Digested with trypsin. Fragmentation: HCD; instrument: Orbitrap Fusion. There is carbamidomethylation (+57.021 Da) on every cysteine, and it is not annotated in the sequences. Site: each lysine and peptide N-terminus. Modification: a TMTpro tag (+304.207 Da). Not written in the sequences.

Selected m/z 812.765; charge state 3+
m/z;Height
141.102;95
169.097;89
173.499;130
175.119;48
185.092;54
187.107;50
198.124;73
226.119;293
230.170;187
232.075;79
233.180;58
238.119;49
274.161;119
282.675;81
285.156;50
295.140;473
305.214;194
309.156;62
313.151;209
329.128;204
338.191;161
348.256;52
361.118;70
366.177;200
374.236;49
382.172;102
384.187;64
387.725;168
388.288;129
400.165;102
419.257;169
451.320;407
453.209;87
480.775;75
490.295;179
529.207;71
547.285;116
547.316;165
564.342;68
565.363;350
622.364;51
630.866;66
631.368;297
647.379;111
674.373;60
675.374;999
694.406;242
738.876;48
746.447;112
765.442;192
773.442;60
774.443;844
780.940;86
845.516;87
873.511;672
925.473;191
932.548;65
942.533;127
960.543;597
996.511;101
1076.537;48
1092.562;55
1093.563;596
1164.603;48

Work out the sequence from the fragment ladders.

Taking the precursor at m/z 812.765 with its charge of 3+, we get a neutral mass of 2435.273 Da.

Take water plus a proton (19.018) as the start and read the y series from the C-terminus:
y1 451.320: +432.302 = K(+304.21)
y2 565.363: +114.043 = N
y3 694.406: +129.043 = E
y4 765.442: +71.036 = A
y5 925.473: +160.031 = C(+57.02)
y6 996.511: +71.038 = A
y7 1093.563: +97.052 = P
y8 1164.603: +71.040 = A
Gap between the last y ion and the whole peptide (MH+): 1271.68 = an unassigned stretch

From the N-terminus, the b series, with one proton (1.007) as its origin:
b1 419.257: +418.250 = N with the terminal +304.21
b2 490.295: +71.038 = A
b3 547.316: +57.021 = G
b4 675.374: +128.058 = Q
b5 774.443: +99.069 = V
b6 873.511: +99.068 = V
b7 960.543: +87.032 = S

The complement of y 1164.603 lies 312.14 from b 960.543: an unassigned stretch

So far the sequence reads NAGQVVS(312.14 Da)APACAENK, with masses in place of the unread parts.

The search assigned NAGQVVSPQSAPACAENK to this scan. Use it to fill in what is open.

The gap of 312.14 is PQS, calculated 312.143.
Total: 2435.272 Da calculated, 2435.273 Da from the precursor.

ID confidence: confident, 99%
Peak assignments: b4 (675.374), b5 (774.443), b6 (873.511), b7 (960.543), y7 (1093.563), int SPQ-H2O (295.140), y1 (451.320), y2 (565.363), int PQ (226.119), y3 (694.406), int SPQ (313.151), int PAC (329.128), tag ion (305.214), y4 (765.442), y5 (925.473), b2 (490.295), b1 (419.257), b3 (547.316), b7-H2O (942.533), y7++ (547.285), a5 (746.447), a4 (647.379), int APAC (400.165), y6 (996.511), int AP-CO (141.102), int AP (169.097), a6 (845.516), int AC (232.075), int PQ-CO (198.124), int PACAE (529.207), int CAE (361.118), a7 (932.548), int PQSA (384.187), int SP (185.092), int VS (187.107), int GQV (285.156), y8 (1164.603), y7-NH3 (1076.537), y11++ (738.876)